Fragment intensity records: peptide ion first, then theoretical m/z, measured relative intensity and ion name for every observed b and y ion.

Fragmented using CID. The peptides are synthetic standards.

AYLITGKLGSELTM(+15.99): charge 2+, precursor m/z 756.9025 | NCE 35
235.108 10 b2
267.101 21 y2
348.192 33 b3
380.185 22 y3
461.276 20 b4
509.228 9 y4
526.768 6 y10^2+
562.324 23 b5
567.314 1 b11^2+
583.310 13 y11^2+
596.260 38 y5
619.345 12 b6
623.856 3 b12^2+
639.852 23 y12^2+
653.281 37 y6
674.380 11 b13^2+
721.384 5 y13^2+
747.440 33 b7
766.365 21 y7
860.524 48 b8
894.460 15 y8
917.545 53 b9
951.482 85 y9
1004.578 20 b10
1052.529 100 y10
1133.620 43 b11
1165.613 26 y11
1246.704 47 b12
1278.697 4 y12
1347.752 31 b13

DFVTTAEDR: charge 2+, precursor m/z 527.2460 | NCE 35
175.119 3 y1
263.103 45 b2
290.146 5 y2
362.171 42 b3
396.198 6 y7^2+
419.188 17 y3
463.219 17 b4
469.733 1 y8^2+
490.226 22 y4
564.266 5 b5
591.273 27 y5
635.304 7 b6
692.321 100 y6
764.346 4 b7
791.389 54 y7

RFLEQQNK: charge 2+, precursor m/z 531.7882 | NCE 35
261.156 26 y2
273.655 2 b4^2+
304.177 8 b2
323.661 2 y5^2+
337.685 9 b5^2+
389.214 25 y3
417.261 54 b3
453.738 11 y7^2+
458.735 7 b7^2+
517.273 21 y4
546.303 100 b4
646.315 13 y5
674.362 63 b5
759.400 8 y6
802.421 93 b6
906.468 13 y7
916.464 47 b7

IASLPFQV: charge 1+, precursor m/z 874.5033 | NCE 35
393.213 2 y3
490.266 100 y4
603.350 9 y5
629.366 2 b6
690.382 7 y6
757.424 8 b7

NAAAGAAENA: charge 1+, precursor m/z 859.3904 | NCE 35
328.162 3 b4
333.140 2 y3
385.183 5 b5
404.178 3 y4
456.220 41 b6
475.215 7 y5
527.257 36 b7
532.236 34 y6
603.273 76 y7
656.300 98 b8
674.310 70 y8
745.348 9 y9
770.343 100 b9

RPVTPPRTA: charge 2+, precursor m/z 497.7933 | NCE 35
191.103 5 y2
254.161 8 b2
276.169 1 b5^2+
321.682 1 y6^2+
347.204 2 y3
353.230 8 b3
402.746 83 b7^2+
419.743 20 y8^2+
444.257 13 y4
453.269 56 b8^2+
454.277 62 b4
541.309 27 y5
642.357 17 y6
648.383 6 b6
741.425 7 y7
838.478 100 y8

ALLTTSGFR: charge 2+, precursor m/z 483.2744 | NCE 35
175.119 3 y1
185.128 35 b2
298.213 27 b3
322.187 3 y2
379.209 34 y3
391.214 38 y7^2+
399.260 26 b4
447.756 5 y8^2+
466.241 50 y4
500.308 11 b5
567.289 53 y5
587.340 14 b6
644.361 1 b7
668.336 100 y6
781.420 98 y7
791.430 2 b8